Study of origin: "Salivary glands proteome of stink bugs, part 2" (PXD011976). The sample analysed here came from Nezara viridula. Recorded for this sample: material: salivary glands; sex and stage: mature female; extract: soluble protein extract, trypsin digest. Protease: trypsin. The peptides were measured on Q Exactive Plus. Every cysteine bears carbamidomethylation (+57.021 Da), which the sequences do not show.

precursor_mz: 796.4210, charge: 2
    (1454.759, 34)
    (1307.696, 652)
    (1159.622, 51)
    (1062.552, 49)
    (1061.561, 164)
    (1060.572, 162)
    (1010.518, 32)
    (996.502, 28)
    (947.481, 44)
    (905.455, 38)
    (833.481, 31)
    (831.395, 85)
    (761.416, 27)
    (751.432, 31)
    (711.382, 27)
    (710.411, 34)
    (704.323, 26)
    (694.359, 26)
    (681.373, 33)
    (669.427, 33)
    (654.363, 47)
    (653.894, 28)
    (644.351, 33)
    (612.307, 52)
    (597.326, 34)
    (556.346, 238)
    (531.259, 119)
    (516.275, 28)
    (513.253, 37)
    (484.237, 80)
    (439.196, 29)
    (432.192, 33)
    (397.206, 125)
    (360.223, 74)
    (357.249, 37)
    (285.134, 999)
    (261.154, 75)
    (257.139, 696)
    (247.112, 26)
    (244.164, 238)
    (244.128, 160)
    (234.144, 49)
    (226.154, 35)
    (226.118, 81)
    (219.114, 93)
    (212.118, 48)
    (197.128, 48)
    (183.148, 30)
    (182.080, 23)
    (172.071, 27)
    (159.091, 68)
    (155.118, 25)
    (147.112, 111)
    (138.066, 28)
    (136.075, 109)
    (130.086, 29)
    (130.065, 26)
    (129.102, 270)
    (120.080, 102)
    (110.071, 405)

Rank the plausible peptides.
HFPSINWLISYSK [0.99]

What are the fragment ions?
110.071: imm H, 120.080: imm F, 129.102: y1-18, 130.086: y1-17, 136.075: imm Y, 147.112: y1, 159.091: imm W, 234.144: y2, 257.139: a2, 285.134: b2, 397.206: y3, 484.237: y4, 597.326: y5, 654.363: y11^2, 710.411: y6, 711.382: int. PSINWL, 1010.518: y8, 1307.696: y11, 1454.759: y12

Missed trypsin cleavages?
None present.

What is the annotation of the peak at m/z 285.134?
m/z 285.134 is identified as b2, representing the first 2 residues (HF), charge 1+.

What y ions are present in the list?
y1, y2, y3, y4, y5, y6, y8, y11 and y12.